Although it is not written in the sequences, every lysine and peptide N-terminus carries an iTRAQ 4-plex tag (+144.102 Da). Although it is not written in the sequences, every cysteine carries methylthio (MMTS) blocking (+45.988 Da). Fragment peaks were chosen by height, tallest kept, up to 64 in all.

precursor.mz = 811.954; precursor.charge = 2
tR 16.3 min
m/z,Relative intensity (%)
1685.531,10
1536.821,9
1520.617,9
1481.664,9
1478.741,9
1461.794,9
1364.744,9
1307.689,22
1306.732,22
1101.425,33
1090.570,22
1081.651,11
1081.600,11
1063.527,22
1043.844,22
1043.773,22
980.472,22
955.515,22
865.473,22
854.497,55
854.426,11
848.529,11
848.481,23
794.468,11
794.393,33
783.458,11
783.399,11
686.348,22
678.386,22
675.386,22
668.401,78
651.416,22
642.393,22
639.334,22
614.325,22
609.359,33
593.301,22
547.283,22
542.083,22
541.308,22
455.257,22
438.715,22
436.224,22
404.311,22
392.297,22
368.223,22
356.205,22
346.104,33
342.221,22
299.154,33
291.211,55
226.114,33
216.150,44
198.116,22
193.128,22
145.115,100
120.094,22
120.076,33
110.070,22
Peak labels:
- b1, 216.150
- y1, 291.211
- y8++, 541.308
- y4, 668.401
- y5, 783.458
- y6, 854.497
- b8, 955.515
- y8, 1081.600
- y10, 1306.732
Match: ATPQQVADYTLK [probable]
Mods: only the fixed ones | Calculated mass: 1621.8919 Da | Backbone bonds with an ion: 7 of 11 | Measured neutral mass: 1621.893 Da | Residues the ladder does not order: P3-Q4, Q5-V6, Y9-L11

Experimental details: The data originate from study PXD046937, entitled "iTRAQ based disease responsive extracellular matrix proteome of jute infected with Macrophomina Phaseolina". The analysed material came from Corchorus olitorius. The sample: run type: fraction series; material: seedling extracellular matrix; extract: CaCl2-extracted cell wall proteins; itraq mix: uninfected control (114), Macrophomina phaseolina infected 24 h (115), 48 h (116), 96 h (117); fraction: SCX fraction 1. Protease: trypsin. Note that the instrument was TripleTOF 6600.